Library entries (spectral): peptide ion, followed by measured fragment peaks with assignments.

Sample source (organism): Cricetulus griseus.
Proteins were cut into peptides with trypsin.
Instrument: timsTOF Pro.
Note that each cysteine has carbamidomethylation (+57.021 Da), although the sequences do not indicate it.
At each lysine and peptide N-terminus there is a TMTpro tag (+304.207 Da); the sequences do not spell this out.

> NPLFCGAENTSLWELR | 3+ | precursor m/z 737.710
{120.082, 1000}[imm F]  {158.092, 64}[y1-17]  {159.092, 484}[imm W]
{166.088, 60}  {170.070, 70}  {175.121, 99}[y1]
{219.141, 76}  {231.162, 82}  {253.242, 828}
{255.250, 833}  {257.254, 878}  {259.261, 823}
{263.274, 865}  {265.284, 827}  {271.169, 161}
{281.165, 68}  {291.159, 62}  {305.217, 75}[intact tag]
{309.158, 77}  {311.131, 92}  {313.185, 96}
{329.192, 66}  {337.249, 57}  {341.146, 112}
{345.229, 71}  {369.181, 57}  {381.226, 38}
{389.287, 47}  {395.190, 59}  {397.154, 118}
{419.257, 423}[b1]  {451.319, 109}  {489.301, 47}
{516.313, 54}[b2]  {560.887, 48}  {564.400, 43}
{588.367, 226}  {601.397, 86}[a3]  {603.321, 87}[y4]
{617.392, 91}  {629.392, 411}[b3]  {673.423, 43}
{716.405, 77}[y5]  {735.433, 338}  {748.463, 66}[a4]
{775.449, 50}  {776.463, 196}[b4]  {803.439, 251}[y6]
{804.473, 89}  {820.514, 59}  {835.500, 43}
{848.516, 182}  {904.489, 76}[y7]  {995.585, 51}
{1018.532, 209}[y8]  {1120.618, 76}  {1129.565, 44}[y9-18]
{1147.574, 98}[y9]  {1217.673, 227}  {1218.611, 54}[y10]
{1275.631, 53}[y11]  {1475.878, 51}  {1629.962, 44}
{2215.392, 66}
P(correct): 0.99

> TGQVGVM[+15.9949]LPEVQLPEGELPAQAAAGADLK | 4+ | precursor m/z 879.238
{141.092, 254}  {169.096, 255}  {171.109, 49}
{183.148, 66}  {197.085, 51}  {200.104, 115}[AAG internal]
{201.125, 90}  {219.085, 71}  {227.102, 181}
{230.173, 87}  {233.164, 101}  {239.156, 77}
{253.244, 882}  {257.253, 1000}  {259.264, 760}
{263.278, 750}  {267.292, 806}  {297.157, 66}[PAQ internal]
{309.173, 188}  {340.190, 64}  {343.207, 131}
{368.193, 78}[PAQA internal]  {371.221, 100}  {397.221, 286}
{439.234, 52}  {451.319, 234}[y1]  {454.230, 58}[PEVQ internal]
{471.251, 50}  {497.276, 159}  {526.254, 172}[PEGEL internal]
{564.402, 136}[y2]  {567.313, 134}[PEVQL internal]  {591.338, 143}[b3]
{623.301, 52}[PEGELP internal]  {639.324, 60}  {645.412, 179}
{679.425, 144}[y3]  {690.405, 225}[b4]  {694.338, 60}
{747.432, 287}[b5]  {750.452, 87}  {780.928, 58}
{803.445, 51}  {807.495, 263}[y5]  {846.502, 417}[b6]
{930.554, 51}  {949.555, 60}[y7]  {978.538, 86}
{979.481, 56}  {993.532, 337}[b7]  {1017.590, 52}
{1020.613, 56}[y8]  {1042.626, 59}[b8-64]  {1106.622, 333}[b8]
{1204.640, 52}[y21(2+)]  {1220.688, 99}  {1316.748, 91}[y11]
{1334.740, 62}  {1607.888, 120}  {1672.940, 184}[b13]
{1757.043, 114}  {1842.003, 95}[y16]  {2300.549, 60}
{2636.484, 152}
P(correct): 0.99